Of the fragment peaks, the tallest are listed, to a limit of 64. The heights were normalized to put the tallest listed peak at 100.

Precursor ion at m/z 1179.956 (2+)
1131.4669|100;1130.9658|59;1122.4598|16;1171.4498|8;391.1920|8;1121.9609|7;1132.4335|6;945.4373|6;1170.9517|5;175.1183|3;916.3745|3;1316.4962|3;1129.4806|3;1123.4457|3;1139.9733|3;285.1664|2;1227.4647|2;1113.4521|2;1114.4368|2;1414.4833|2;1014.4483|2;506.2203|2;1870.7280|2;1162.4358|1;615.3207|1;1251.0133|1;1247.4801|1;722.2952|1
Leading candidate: RQGSSVSQDS[Phospho]DSEGHSEDSER
Match probability: 99%
Alternative assignments: none close
Monoisotopic mass: 2357.8993 Da
Backbone bonds with an ion: 10 of 20
Source protein: Filaggrin (FLG, P20930)
Species: Homo sapiens
Precursor neutral mass: 2357.897 Da
Order not shown by the fragments: R1-Q2, G3-V6, S7-D9, S12-E13, G14-H15, S16-E17, S19-E20
Explained peaks:
precursor-H3PO4^2 M+1 1131.4669
precursor-H3PO4^2 1130.9658
precursor-NH3^2 1171.4498
y3 391.1920
b9 945.4373
precursor-H2O^2 1170.9517
y1 175.1183
y8 916.3745
y12-H3PO4 1316.4962
b11-H3PO4 1129.4806
b2 285.1664
b11 1227.4647
y10-H2O 1114.4368
y12 1414.4833
y4 506.2203
b18-H3PO4 1870.7280
b6 615.3207
y11 1247.4801
y6 722.2952

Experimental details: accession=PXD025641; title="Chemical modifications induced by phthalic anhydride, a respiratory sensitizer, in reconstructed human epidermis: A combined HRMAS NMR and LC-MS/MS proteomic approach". The material is from Homo sapiens. Recorded for this sample: material: reconstructed human epidermis. Proteins were proteolysed with trypsin. Source instrument: Q Exactive HF.